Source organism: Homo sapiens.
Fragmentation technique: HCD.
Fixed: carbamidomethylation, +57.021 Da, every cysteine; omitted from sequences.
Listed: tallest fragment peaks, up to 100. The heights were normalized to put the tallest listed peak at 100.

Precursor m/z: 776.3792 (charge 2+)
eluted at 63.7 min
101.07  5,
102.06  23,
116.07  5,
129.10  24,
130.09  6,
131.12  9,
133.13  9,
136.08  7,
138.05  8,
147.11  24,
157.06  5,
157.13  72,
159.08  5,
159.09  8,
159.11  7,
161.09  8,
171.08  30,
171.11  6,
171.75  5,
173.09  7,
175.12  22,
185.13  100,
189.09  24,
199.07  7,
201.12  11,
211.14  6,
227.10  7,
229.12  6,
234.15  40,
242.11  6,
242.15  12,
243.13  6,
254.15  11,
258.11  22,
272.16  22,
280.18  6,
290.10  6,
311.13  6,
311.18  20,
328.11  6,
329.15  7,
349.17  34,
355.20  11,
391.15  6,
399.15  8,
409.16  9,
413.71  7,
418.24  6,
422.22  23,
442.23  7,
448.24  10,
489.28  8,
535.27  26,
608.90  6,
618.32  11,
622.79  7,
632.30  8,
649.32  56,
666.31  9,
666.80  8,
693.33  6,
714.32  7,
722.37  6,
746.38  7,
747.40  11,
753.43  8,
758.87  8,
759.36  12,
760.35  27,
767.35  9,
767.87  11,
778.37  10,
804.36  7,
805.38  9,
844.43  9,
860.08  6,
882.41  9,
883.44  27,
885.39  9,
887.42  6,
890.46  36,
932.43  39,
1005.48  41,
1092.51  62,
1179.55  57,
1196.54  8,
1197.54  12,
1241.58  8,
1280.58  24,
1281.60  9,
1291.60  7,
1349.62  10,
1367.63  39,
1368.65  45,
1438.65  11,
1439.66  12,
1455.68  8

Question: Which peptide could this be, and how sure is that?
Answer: IASTSSDIQNSVDSK (secure)

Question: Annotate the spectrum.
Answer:
- y1, 147.11
- y2, 234.15
- y3, 349.17
- y4, 448.24
- y5, 535.27
- y6, 649.32
- y8, 890.46
- y9, 1005.48
- y10, 1092.51
- y11, 1179.55
- y12, 1280.58
- y13, 1367.63
- y14, 1438.65
- b2, 185.13
- b3, 272.16
- y1-18, 129.10
- y1-17, 130.09
- y6-17, 632.30
- y7-18, 759.36
- y7-17, 760.35
- y13-18, 1349.62
- b3-18, 254.15
- b4-18, 355.20
- b5-18, 442.23
- a2, 157.13
- precursor-17^2+, 767.87
- int(AS), 159.08
- int(ST-28), 161.09
- int(ST-18), 171.08
- int(ST), 189.09
- int(DI-28), 201.12
- int(DI), 229.12
- int(IQ), 242.15
- int(SSD), 290.10
- int(TSSD), 391.15
- imm. Q, 101.07
- y14 M+1, 1439.66

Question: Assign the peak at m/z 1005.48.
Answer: m/z 1005.48 is y9: the last 9 residues (DIQNSVDSK), charge 1+.